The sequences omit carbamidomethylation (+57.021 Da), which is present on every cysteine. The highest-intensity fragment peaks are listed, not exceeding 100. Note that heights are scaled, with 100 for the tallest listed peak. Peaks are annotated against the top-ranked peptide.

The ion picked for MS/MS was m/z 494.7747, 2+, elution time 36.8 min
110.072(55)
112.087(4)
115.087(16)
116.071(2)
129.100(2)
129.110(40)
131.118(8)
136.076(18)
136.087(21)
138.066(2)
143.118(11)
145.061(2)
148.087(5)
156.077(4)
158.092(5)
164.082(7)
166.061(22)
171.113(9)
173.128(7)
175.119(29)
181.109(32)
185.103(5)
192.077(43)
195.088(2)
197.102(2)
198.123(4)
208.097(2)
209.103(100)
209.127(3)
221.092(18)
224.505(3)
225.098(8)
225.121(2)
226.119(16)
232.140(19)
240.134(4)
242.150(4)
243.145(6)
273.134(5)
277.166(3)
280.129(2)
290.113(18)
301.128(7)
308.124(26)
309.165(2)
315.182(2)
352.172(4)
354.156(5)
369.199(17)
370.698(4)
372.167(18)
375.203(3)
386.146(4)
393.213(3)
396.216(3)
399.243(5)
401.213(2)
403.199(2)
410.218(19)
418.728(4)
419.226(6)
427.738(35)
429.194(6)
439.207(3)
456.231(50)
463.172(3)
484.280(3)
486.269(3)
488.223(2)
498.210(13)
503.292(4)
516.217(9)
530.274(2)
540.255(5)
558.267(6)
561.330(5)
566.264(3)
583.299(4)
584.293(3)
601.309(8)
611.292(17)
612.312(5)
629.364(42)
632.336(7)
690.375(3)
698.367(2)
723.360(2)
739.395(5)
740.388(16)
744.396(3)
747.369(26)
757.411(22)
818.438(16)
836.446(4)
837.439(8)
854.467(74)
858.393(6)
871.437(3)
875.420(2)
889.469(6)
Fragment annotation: 175.12 y1, 818.44 y8, 143.12 a2, 171.11 b2, 889.47 y9, 561.33 y5, 158.09 y1-NH3, 242.15 b3, 112.09 imm. R-NH3, 690.38 y6, 401.21 y8-NH3++
Suggested sequence: VAAGETATLR
P(correct): 55%

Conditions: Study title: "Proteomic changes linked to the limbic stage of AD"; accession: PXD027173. The sample analysed here came from Homo sapiens. Cryostat sections lysed in SDS/DTT, alkylated, ethanol precipitated; lysines chemically acetylated with NAS-d3 for global/acetylome, or Fe(III)-IMAC phosphopeptide enrichment; tryptic digestion; nanoLC C18 on Q Exactive HF-X, top20 or top15 DDA. Sample details: material: brain tissue, entorhinal cortex; clinical group: Alzheimer's disease (Braak stage III-IV); extract: NAS-d3 chemical acetylation, unenriched peptides (global proteome and acetylome). The peptides come from proteins digested with trypsin. Peptides were fragmented with HCD.